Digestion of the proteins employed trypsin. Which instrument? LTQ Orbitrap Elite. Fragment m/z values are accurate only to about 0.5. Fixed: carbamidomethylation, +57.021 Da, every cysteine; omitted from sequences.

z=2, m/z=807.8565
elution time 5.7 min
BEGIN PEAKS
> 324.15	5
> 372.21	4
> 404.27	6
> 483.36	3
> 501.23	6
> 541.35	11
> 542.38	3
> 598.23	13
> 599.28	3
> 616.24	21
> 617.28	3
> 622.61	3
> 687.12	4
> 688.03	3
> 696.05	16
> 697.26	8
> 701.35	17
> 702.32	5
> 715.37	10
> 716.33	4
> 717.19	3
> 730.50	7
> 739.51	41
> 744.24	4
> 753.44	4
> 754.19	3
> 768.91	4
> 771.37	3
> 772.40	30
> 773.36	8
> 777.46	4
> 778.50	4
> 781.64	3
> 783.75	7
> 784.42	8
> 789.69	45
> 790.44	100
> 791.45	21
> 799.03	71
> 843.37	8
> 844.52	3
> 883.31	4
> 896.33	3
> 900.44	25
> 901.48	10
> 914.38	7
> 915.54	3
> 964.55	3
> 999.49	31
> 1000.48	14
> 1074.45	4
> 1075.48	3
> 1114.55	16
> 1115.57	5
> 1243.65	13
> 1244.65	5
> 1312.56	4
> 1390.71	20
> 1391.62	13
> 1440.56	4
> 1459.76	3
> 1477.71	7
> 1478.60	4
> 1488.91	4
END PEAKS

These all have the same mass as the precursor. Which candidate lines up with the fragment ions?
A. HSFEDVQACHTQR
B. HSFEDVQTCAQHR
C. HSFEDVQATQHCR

HSFEDVQACHTQR, labeled A. Matching the b and y ions to the spectrum gives 22 for A, 16 for B and 18 for C.

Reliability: secure
Interpreted peaks:
b3+ 372.21
y3+ 404.27
b4-H2O+ 483.36
b4+ 501.23
y4+ 541.35
y4+ isotope 542.38
b5-H2O+ 598.23
b5+ 616.24
b5+ isotope 617.28
y11++ 696.05
y5+ 701.35
y5+ isotope 702.32
b6+ 715.37
b6+ isotope 716.33
y12++ 739.51
y6+ 772.40
y6+ isotope 773.36
prec-H2O++ 799.03
b7+ 843.37
b7+ isotope 844.52
y7+ 900.44
y7+ isotope 901.48
b8+ 914.38
b8+ isotope 915.54
y8+ 999.49
y8+ isotope 1000.48
b9+ 1074.45
b9+ isotope 1075.48
y9+ 1114.55
y9+ isotope 1115.57
y10+ 1243.65
y10+ isotope 1244.65
b11+ 1312.56
y11+ 1390.71
y11+ isotope 1391.62
b12+ 1440.56
y12-H2O+ 1459.76
y12+ 1477.71
y12+ isotope 1478.60